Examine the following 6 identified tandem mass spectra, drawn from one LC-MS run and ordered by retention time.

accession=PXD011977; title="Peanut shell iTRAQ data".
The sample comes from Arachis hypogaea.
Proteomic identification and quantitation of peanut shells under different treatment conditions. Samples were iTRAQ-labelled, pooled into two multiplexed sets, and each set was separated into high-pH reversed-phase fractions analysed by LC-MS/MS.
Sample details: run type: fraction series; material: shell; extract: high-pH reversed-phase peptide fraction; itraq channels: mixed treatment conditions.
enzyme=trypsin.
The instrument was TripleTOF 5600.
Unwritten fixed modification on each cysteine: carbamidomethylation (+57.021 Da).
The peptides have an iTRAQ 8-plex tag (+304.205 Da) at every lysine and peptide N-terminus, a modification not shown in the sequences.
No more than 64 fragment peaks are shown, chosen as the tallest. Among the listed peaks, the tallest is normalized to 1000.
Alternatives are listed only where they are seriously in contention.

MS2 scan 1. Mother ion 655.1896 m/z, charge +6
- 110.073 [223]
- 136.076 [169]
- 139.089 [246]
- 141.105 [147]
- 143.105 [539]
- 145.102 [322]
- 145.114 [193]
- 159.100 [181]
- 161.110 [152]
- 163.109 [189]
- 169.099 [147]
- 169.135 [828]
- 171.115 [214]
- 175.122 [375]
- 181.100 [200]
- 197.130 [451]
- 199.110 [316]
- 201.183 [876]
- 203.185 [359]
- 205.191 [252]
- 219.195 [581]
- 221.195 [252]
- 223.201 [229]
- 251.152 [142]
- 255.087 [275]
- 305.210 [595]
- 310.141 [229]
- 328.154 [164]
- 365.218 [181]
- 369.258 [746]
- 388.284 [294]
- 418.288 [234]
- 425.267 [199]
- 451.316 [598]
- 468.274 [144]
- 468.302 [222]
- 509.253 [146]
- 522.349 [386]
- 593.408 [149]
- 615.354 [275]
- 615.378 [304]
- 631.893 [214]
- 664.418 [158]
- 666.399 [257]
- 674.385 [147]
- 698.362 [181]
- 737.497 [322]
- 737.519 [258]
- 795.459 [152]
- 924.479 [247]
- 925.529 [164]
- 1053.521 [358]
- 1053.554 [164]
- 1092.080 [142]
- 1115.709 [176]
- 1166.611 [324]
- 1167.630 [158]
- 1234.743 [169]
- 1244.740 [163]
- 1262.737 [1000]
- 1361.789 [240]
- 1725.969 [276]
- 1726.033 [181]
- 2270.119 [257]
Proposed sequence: KPTPTEVVPVSPEDDQKIEEELQHLR
ID confidence: 90%
Other possibilities: none close
Share of listed intensity explained: 33%; Backbone bonds with an ion: 12 of 25; Protein: Pyruvate kinase (DS421_19g676130, A0A6B9VHT6)
Annotation:
- 110.073 [223] <imm. H>
- 136.076 [169] <?>
- 139.089 [246] <?>
- 141.105 [147] <?>
- 143.105 [539] <?>
- 145.102 [322] <?>
- 145.114 [193] <?>
- 159.100 [181] <?>
- 161.110 [152] <?>
- 163.109 [189] <?>
- 169.099 [147] <?>
- 169.135 [828] <?>
- 171.115 [214] <?>
- 175.122 [375] <y1>
- 181.100 [200] <?>
- 197.130 [451] <?>
- 199.110 [316] <?>
- 201.183 [876] <?>
- 203.185 [359] <?>
- 205.191 [252] <?>
- 219.195 [581] <?>
- 221.195 [252] <?>
- 223.201 [229] <?>
- 251.152 [142] <?>
- 255.087 [275] <?>
- 305.210 [595] <intact tag>
- 310.141 [229] <?>
- 328.154 [164] <?>
- 365.218 [181] <?>
- 369.258 [746] <b1 2+>
- 388.284 [294] <?>
- 418.288 [234] <?>
- 425.267 [199] <y3>
- 451.316 [598] <?>
- 468.274 [144] <?>
- 468.302 [222] <b3 2+>
- 509.253 [146] <?>
- 522.349 [386] <?>
- 593.408 [149] <?>
- 615.354 [275] <?>
- 615.378 [304] <?>
- 631.893 [214] <b6 2+>
- 664.418 [158] <?>
- 666.399 [257] <y5>
- 674.385 [147] <?>
- 698.362 [181] <?>
- 737.497 [322] <?>
- 737.519 [258] <b1>
- 795.459 [152] <y6>
- 924.479 [247] <y7>
- 925.529 [164] <?>
- 1053.521 [358] <y8>
- 1053.554 [164] <?>
- 1092.080 [142] <y15 2+>
- 1115.709 [176] <b5-H2O>
- 1166.611 [324] <y9>
- 1167.630 [158] <?>
- 1234.743 [169] <?>
- 1244.740 [163] <b6-H2O>
- 1262.737 [1000] <b6>
- 1361.789 [240] <?>
- 1725.969 [276] <?>
- 1726.033 [181] <b11-H2O>
- 2270.119 [257] <y16>

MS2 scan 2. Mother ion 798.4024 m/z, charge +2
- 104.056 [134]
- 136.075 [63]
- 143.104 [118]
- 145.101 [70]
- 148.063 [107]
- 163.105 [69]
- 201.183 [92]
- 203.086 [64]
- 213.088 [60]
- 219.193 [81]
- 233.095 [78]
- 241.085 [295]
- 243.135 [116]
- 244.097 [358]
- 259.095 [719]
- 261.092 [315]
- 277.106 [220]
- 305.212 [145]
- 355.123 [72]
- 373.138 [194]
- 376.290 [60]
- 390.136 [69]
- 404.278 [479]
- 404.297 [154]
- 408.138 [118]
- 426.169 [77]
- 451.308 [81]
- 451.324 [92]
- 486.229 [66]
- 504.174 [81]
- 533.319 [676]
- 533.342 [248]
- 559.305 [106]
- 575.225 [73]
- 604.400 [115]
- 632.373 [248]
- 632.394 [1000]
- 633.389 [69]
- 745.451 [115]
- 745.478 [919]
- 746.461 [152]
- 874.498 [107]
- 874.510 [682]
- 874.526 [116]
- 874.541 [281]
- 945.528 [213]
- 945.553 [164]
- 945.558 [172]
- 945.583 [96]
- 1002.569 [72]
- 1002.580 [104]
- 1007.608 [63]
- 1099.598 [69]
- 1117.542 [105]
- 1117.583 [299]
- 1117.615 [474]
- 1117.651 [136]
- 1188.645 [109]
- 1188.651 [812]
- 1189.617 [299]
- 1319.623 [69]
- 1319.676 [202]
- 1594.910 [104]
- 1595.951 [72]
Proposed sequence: VEVIEAGDAMEE
ID confidence: 99%
Other possibilities: none close
Share of listed intensity explained: 51%; Backbone bonds with an ion: 11 of 11
Annotation:
- 104.056 [134] <imm. M>
- 136.075 [63] <?>
- 143.104 [118] <?>
- 145.101 [70] <?>
- 148.063 [107] <y1>
- 163.105 [69] <?>
- 201.183 [92] <?>
- 203.086 [64] <internal AM>
- 213.088 [60] <?>
- 219.193 [81] <?>
- 233.095 [78] <internal ME-CO>
- 241.085 [295] <?>
- 243.135 [116] <internal IE>
- 244.097 [358] <?>
- 259.095 [719] <y2-H2O>
- 261.092 [315] <internal ME>
- 277.106 [220] <y2>
- 305.212 [145] <intact tag>
- 355.123 [72] <?>
- 373.138 [194] <internal EAGD>
- 376.290 [60] <a1>
- 390.136 [69] <y3-H2O>
- 404.278 [479] <b1>
- 404.297 [154] <?>
- 408.138 [118] <y3>
- 426.169 [77] <?>
- 451.308 [81] <?>
- 451.324 [92] <?>
- 486.229 [66] <?>
- 504.174 [81] <?>
- 533.319 [676] <b2>
- 533.342 [248] <?>
- 559.305 [106] <?>
- 575.225 [73] <?>
- 604.400 [115] <a3>
- 632.373 [248] <?>
- 632.394 [1000] <b3>
- 633.389 [69] <?>
- 745.451 [115] <?>
- 745.478 [919] <b4>
- 746.461 [152] <?>
- 874.498 [107] <?>
- 874.510 [682] <?>
- 874.526 [116] <b5>
- 874.541 [281] <?>
- 945.528 [213] <?>
- 945.553 [164] <?>
- 945.558 [172] <b6>
- 945.583 [96] <?>
- 1002.569 [72] <?>
- 1002.580 [104] <b7>
- 1007.608 [63] <?>
- 1099.598 [69] <b8-H2O>
- 1117.542 [105] <?>
- 1117.583 [299] <?>
- 1117.615 [474] <b8>
- 1117.651 [136] <?>
- 1188.645 [109] <b9>
- 1188.651 [812] <?>
- 1189.617 [299] <?>
- 1319.623 [69] <?>
- 1319.676 [202] <b10>
- 1594.910 [104] <?>
- 1595.951 [72] <?>

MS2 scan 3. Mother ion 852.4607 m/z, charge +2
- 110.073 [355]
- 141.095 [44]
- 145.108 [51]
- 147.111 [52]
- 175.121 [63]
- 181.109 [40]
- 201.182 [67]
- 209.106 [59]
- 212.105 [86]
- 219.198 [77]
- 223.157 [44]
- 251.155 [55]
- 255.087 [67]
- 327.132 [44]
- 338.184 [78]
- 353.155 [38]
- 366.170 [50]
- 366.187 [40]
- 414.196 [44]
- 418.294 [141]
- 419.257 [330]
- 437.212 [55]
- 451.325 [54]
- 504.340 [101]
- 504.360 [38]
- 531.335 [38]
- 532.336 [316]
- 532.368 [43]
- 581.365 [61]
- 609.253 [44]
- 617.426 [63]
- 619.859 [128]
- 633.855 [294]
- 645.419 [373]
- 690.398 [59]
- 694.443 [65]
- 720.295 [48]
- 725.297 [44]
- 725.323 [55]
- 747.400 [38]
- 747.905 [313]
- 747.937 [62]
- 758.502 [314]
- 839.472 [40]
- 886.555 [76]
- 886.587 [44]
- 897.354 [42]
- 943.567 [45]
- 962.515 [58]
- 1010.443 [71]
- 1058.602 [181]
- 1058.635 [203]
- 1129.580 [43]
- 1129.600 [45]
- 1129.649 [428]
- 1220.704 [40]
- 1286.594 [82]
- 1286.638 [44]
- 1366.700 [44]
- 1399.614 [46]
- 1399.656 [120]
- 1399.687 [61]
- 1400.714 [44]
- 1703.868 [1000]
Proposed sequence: LYLIGDEEEYR
ID confidence: 90%
Other possibilities: none close
Share of listed intensity explained: 24%; Backbone bonds with an ion: 7 of 10
Annotation:
- 110.073 [355] <?>
- 141.095 [44] <?>
- 145.108 [51] <?>
- 147.111 [52] <?>
- 175.121 [63] <y1>
- 181.109 [40] <?>
- 201.182 [67] <?>
- 209.106 [59] <?>
- 212.105 [86] <?>
- 219.198 [77] <?>
- 223.157 [44] <?>
- 251.155 [55] <?>
- 255.087 [67] <?>
- 327.132 [44] <?>
- 338.184 [78] <y2>
- 353.155 [38] <?>
- 366.170 [50] <?>
- 366.187 [40] <?>
- 414.196 [44] <?>
- 418.294 [141] <b1>
- 419.257 [330] <?>
- 437.212 [55] <?>
- 451.325 [54] <?>
- 504.340 [101] <?>
- 504.360 [38] <?>
- 531.335 [38] <?>
- 532.336 [316] <?>
- 532.368 [43] <?>
- 581.365 [61] <b2>
- 609.253 [44] <?>
- 617.426 [63] <?>
- 619.859 [128] <?>
- 633.855 [294] <?>
- 645.419 [373] <?>
- 690.398 [59] <?>
- 694.443 [65] <b3>
- 720.295 [48] <?>
- 725.297 [44] <y5>
- 725.323 [55] <?>
- 747.400 [38] <?>
- 747.905 [313] <?>
- 747.937 [62] <?>
- 758.502 [314] <?>
- 839.472 [40] <?>
- 886.555 [76] <?>
- 886.587 [44] <?>
- 897.354 [42] <y7>
- 943.567 [45] <?>
- 962.515 [58] <?>
- 1010.443 [71] <y8>
- 1058.602 [181] <?>
- 1058.635 [203] <?>
- 1129.580 [43] <?>
- 1129.600 [45] <?>
- 1129.649 [428] <?>
- 1220.704 [40] <?>
- 1286.594 [82] <y10>
- 1286.638 [44] <?>
- 1366.700 [44] <b9>
- 1399.614 [46] <?>
- 1399.656 [120] <?>
- 1399.687 [61] <?>
- 1400.714 [44] <?>
- 1703.868 [1000] <precursor>

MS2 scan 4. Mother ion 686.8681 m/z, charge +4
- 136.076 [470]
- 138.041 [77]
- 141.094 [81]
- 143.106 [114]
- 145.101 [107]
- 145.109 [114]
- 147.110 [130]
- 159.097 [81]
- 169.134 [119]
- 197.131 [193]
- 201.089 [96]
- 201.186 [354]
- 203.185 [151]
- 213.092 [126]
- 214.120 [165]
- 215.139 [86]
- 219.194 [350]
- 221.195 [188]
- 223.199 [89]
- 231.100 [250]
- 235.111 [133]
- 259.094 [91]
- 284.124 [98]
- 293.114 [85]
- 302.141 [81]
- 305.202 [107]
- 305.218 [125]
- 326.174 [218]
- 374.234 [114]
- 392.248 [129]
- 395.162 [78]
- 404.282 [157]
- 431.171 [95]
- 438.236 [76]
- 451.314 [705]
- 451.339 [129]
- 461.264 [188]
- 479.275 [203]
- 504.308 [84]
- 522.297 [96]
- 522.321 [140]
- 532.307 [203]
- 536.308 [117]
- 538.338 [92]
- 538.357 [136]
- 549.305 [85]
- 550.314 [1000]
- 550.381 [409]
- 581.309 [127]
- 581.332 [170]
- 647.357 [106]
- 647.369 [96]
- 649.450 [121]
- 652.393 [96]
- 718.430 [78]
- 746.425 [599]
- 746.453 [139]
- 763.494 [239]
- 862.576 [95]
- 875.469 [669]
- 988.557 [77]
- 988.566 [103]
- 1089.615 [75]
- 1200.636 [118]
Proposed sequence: SSAPVELTEAETEYAVNVVK
ID confidence: 99%
Other possibilities: none close
Share of listed intensity explained: 52%; Backbone bonds with an ion: 13 of 19
Annotation:
- 136.076 [470] <imm. Y>
- 138.041 [77] <?>
- 141.094 [81] <?>
- 143.106 [114] <?>
- 145.101 [107] <?>
- 145.109 [114] <?>
- 147.110 [130] <?>
- 159.097 [81] <?>
- 169.134 [119] <?>
- 197.131 [193] <?>
- 201.089 [96] <?>
- 201.186 [354] <?>
- 203.185 [151] <?>
- 213.092 [126] <?>
- 214.120 [165] <internal VN>
- 215.139 [86] <internal LT>
- 219.194 [350] <?>
- 221.195 [188] <?>
- 223.199 [89] <?>
- 231.100 [250] <?>
- 235.111 [133] <?>
- 259.094 [91] <?>
- 284.124 [98] <?>
- 293.114 [85] <internal EY>
- 302.141 [81] <?>
- 305.202 [107] <?>
- 305.218 [125] <?>
- 326.174 [218] <?>
- 374.234 [114] <?>
- 392.248 [129] <b1>
- 395.162 [78] <?>
- 404.282 [157] <?>
- 431.171 [95] <?>
- 438.236 [76] <?>
- 451.314 [705] <y1>
- 451.339 [129] <?>
- 461.264 [188] <b2-H2O>
- 479.275 [203] <b2>
- 504.308 [84] <?>
- 522.297 [96] <?>
- 522.321 [140] <a3>
- 532.307 [203] <b3-H2O>
- 536.308 [117] <?>
- 538.338 [92] <?>
- 538.357 [136] <?>
- 549.305 [85] <?>
- 550.314 [1000] <b3>
- 550.381 [409] <y2>
- 581.309 [127] <?>
- 581.332 [170] <?>
- 647.357 [106] <?>
- 647.369 [96] <b4>
- 649.450 [121] <y3>
- 652.393 [96] <?>
- 718.430 [78] <?>
- 746.425 [599] <b5>
- 746.453 [139] <?>
- 763.494 [239] <y4>
- 862.576 [95] <y5>
- 875.469 [669] <b6>
- 988.557 [77] <?>
- 988.566 [103] <b7>
- 1089.615 [75] <b8>
- 1200.636 [118] <b9-H2O>

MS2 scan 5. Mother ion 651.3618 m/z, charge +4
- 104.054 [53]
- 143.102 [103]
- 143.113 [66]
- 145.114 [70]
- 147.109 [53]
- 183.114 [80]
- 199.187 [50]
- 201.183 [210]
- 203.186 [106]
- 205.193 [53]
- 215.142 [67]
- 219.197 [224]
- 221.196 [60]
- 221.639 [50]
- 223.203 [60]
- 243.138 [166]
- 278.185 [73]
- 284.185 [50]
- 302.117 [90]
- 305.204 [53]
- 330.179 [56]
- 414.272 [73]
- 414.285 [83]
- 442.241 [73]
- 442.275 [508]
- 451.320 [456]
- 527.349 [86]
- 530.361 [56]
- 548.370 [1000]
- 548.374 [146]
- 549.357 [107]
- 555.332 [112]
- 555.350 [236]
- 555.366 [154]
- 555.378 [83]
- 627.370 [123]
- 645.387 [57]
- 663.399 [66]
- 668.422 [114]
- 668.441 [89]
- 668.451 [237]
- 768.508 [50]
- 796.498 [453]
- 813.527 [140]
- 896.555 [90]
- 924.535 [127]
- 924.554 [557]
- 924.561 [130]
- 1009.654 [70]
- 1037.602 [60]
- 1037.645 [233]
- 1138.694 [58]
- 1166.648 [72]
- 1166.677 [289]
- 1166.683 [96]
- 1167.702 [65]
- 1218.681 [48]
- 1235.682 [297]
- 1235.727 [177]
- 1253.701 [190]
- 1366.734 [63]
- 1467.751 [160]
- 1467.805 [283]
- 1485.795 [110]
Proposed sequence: HILQQLESMTIIEVDPK
ID confidence: 99%
Other possibilities: none close
Share of listed intensity explained: 55%; Backbone bonds with an ion: 12 of 16
Annotation:
- 104.054 [53] <imm. M>
- 143.102 [103] <?>
- 143.113 [66] <?>
- 145.114 [70] <?>
- 147.109 [53] <?>
- 183.114 [80] <?>
- 199.187 [50] <?>
- 201.183 [210] <?>
- 203.186 [106] <?>
- 205.193 [53] <?>
- 215.142 [67] <?>
- 219.197 [224] <?>
- 221.196 [60] <?>
- 221.639 [50] <b1 2+>
- 223.203 [60] <?>
- 243.138 [166] <?>
- 278.185 [73] <b2 2+>
- 284.185 [50] <?>
- 302.117 [90] <?>
- 305.204 [53] <?>
- 330.179 [56] <?>
- 414.272 [73] <a1>
- 414.285 [83] <?>
- 442.241 [73] <?>
- 442.275 [508] <b1>
- 451.320 [456] <y1>
- 527.349 [86] <?>
- 530.361 [56] <y2-H2O>
- 548.370 [1000] <y2>
- 548.374 [146] <?>
- 549.357 [107] <?>
- 555.332 [112] <?>
- 555.350 [236] <b2>
- 555.366 [154] <?>
- 555.378 [83] <?>
- 627.370 [123] <b8 2+>
- 645.387 [57] <y3-H2O>
- 663.399 [66] <y3>
- 668.422 [114] <?>
- 668.441 [89] <b3>
- 668.451 [237] <?>
- 768.508 [50] <a4>
- 796.498 [453] <b4>
- 813.527 [140] <?>
- 896.555 [90] <a5>
- 924.535 [127] <?>
- 924.554 [557] <b5>
- 924.561 [130] <?>
- 1009.654 [70] <?>
- 1037.602 [60] <?>
- 1037.645 [233] <b6>
- 1138.694 [58] <a7>
- 1166.648 [72] <?>
- 1166.677 [289] <?>
- 1166.683 [96] <b7>
- 1167.702 [65] <?>
- 1218.681 [48] <?>
- 1235.682 [297] <?>
- 1235.727 [177] <b8-H2O>
- 1253.701 [190] <b8>
- 1366.734 [63] <b9-H2O>
- 1467.751 [160] <?>
- 1467.805 [283] <b10-H2O>
- 1485.795 [110] <b10>

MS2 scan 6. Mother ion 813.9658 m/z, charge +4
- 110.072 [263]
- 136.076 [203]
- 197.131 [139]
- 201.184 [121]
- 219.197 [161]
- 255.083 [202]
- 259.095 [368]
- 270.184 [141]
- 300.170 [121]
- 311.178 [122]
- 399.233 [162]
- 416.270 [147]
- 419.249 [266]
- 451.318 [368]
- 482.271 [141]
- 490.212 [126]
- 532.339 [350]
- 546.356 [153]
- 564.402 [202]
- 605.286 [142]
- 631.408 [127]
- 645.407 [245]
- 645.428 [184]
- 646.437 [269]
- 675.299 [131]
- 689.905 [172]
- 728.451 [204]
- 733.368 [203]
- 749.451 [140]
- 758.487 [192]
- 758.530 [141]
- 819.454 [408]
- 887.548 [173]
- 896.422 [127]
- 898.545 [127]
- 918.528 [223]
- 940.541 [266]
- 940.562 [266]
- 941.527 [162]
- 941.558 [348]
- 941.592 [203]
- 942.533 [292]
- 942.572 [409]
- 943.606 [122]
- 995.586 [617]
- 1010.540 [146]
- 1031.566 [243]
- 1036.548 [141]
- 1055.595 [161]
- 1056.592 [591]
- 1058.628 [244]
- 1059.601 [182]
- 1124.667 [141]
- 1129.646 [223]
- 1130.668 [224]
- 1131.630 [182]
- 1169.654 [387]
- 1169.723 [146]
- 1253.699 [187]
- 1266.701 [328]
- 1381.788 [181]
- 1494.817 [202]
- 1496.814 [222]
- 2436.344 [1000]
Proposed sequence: LQSGEVLTSELGVIVAVEEPVAAQLLAGR
ID confidence: 90%
Other possibilities: none close
Share of listed intensity explained: 24%; Backbone bonds with an ion: 9 of 28
Annotation:
- 110.072 [263] <?>
- 136.076 [203] <?>
- 197.131 [139] <?>
- 201.184 [121] <?>
- 219.197 [161] <?>
- 255.083 [202] <?>
- 259.095 [368] <?>
- 270.184 [141] <internal LGV>
- 300.170 [121] <?>
- 311.178 [122] <?>
- 399.233 [162] <y4-NH3>
- 416.270 [147] <y4>
- 419.249 [266] <?>
- 451.318 [368] <?>
- 482.271 [141] <?>
- 490.212 [126] <?>
- 532.339 [350] <?>
- 546.356 [153] <b2>
- 564.402 [202] <?>
- 605.286 [142] <?>
- 631.408 [127] <?>
- 645.407 [245] <?>
- 645.428 [184] <?>
- 646.437 [269] <?>
- 675.299 [131] <?>
- 689.905 [172] <?>
- 728.451 [204] <y7>
- 733.368 [203] <?>
- 749.451 [140] <?>
- 758.487 [192] <?>
- 758.530 [141] <?>
- 819.454 [408] <b5>
- 887.548 [173] <?>
- 896.422 [127] <?>
- 898.545 [127] <y9>
- 918.528 [223] <b6>
- 940.541 [266] <?>
- 940.562 [266] <?>
- 941.527 [162] <?>
- 941.558 [348] <?>
- 941.592 [203] <?>
- 942.533 [292] <?>
- 942.572 [409] <?>
- 943.606 [122] <?>
- 995.586 [617] <y10>
- 1010.540 [146] <?>
- 1031.566 [243] <?>
- 1036.548 [141] <?>
- 1055.595 [161] <?>
- 1056.592 [591] <?>
- 1058.628 [244] <?>
- 1059.601 [182] <?>
- 1124.667 [141] <y11>
- 1129.646 [223] <?>
- 1130.668 [224] <?>
- 1131.630 [182] <?>
- 1169.654 [387] <?>
- 1169.723 [146] <?>
- 1253.699 [187] <y12>
- 1266.701 [328] <?>
- 1381.788 [181] <?>
- 1494.817 [202] <?>
- 1496.814 [222] <?>
- 2436.344 [1000] <b21-H2O>